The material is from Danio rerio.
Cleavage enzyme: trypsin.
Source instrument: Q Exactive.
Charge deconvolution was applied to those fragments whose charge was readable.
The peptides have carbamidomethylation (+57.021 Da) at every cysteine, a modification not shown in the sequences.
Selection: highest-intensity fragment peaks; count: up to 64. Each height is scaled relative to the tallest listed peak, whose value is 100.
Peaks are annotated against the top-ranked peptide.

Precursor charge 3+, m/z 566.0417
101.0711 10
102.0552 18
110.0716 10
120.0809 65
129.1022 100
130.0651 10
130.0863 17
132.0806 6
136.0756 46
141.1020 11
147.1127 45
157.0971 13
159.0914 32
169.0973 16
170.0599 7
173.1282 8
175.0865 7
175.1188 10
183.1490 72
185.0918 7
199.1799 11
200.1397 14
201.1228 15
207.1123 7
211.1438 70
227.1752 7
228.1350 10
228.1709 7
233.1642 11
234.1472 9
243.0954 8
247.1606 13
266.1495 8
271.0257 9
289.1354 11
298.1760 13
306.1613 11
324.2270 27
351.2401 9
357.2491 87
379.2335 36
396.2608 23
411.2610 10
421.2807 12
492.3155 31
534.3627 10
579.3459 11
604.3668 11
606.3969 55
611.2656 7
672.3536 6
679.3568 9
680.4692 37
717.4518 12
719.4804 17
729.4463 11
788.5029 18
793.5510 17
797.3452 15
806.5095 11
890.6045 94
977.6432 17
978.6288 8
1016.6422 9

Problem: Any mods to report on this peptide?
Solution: No.

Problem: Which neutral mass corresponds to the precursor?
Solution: The value is 1695.103 Da, the product of (m/z − 1.00728) and 3.

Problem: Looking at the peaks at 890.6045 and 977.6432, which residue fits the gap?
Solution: With a residue mass of 87.0320, serine (S) matches the gap of 87.0387.

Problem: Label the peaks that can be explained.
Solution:
- 129.10: y1-18
- 130.09: y1-17
- 141.10: internal PA-28
- 147.11: y1
- 157.10: internal SP-28
- 169.10: internal PA
- 173.13: internal LS-28
- 185.09: internal SP
- 199.18: internal IL-28
- 201.12: internal LS
- 211.14: b2-17
- 227.18: internal IL
- 228.17: b2
- 247.16: b5^2+
- 266.15: internal PAP
- 298.18: internal LSP
- 324.23: internal PIL
- 351.24: b7-18^2+
- 357.25: y3
- 379.23: b4-17
- 396.26: b4
- 411.26: internal PILS
- 421.28: internal PLLP
- 492.32: internal PAPIL
- 534.36: internal PLLPL
- 579.35: internal PAPILS
- 606.40: b6
- 680.47: y6
- 719.48: b7
- 788.50: b8-18
- 793.55: y7
- 806.51: b8
- 890.60: y8
- 977.64: y9
- 1016.64: b10

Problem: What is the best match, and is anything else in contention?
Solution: KVPAPILSPLLPLPLK
Estimated probability: 0.99

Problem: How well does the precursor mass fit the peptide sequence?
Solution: m/z calculated: 566.0427. Resulting error: -1.8 ppm.

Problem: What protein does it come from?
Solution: Actinodin2 (and2, A9JRX1), residues 174 to 189.

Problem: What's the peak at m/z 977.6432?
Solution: m/z 977.6432 is labelled y9, which refers to the last 9 residues (SPLLPLPLK), charge 1+.